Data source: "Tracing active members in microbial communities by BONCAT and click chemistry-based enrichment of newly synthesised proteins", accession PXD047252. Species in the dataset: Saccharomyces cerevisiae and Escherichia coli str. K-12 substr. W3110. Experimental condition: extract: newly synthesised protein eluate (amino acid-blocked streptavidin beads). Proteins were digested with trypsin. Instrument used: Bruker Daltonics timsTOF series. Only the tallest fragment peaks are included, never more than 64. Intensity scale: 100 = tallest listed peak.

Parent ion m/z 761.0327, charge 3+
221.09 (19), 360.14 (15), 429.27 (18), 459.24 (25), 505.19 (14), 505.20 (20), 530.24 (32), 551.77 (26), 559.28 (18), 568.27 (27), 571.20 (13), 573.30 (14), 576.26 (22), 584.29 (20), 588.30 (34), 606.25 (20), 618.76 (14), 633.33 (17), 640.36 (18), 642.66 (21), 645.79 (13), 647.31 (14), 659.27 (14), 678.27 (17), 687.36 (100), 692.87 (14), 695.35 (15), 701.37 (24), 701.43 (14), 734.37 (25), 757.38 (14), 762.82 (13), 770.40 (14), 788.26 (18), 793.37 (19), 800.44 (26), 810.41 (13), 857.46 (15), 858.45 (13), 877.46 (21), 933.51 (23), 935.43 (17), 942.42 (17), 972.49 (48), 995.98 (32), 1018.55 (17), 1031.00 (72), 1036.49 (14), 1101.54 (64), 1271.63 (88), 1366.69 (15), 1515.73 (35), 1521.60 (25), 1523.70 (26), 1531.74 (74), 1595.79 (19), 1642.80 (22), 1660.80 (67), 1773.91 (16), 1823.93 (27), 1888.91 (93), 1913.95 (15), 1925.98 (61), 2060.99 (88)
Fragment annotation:
459.24 y(3) +FHR
588.30 y(4) +E
687.36 y(5) +V
800.44 y(6) +I
857.46 y(7) +G
972.49 y(8) +D
1101.54 y(9) +E
1271.63 y(11) +GI
692.87 y(12)^2 +I
1531.74 y(13) +M[Oxidation]
1660.80 y(14) +E
1773.91 y(15) +I
1888.91 y(16) +D
2060.99 y(18) +AT
1031.00 y(18)^2
221.09 b(2) +GY
1366.69 y(12)-H2O
757.38 y(13)-H2O^2
1642.80 y(14)-H2O
Top candidate: GYATDIEM[Oxidation]IGIEDGIVEFHR
Chance of being right: 99%
Molecular formula: C100H153N25O34S
Error: +1.3 ppm
Share of listed intensity explained: 50%
Bond coverage: 14 of 19
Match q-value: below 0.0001
Taxon: Escherichia coli
Precursor neutral mass: 2280.076 Da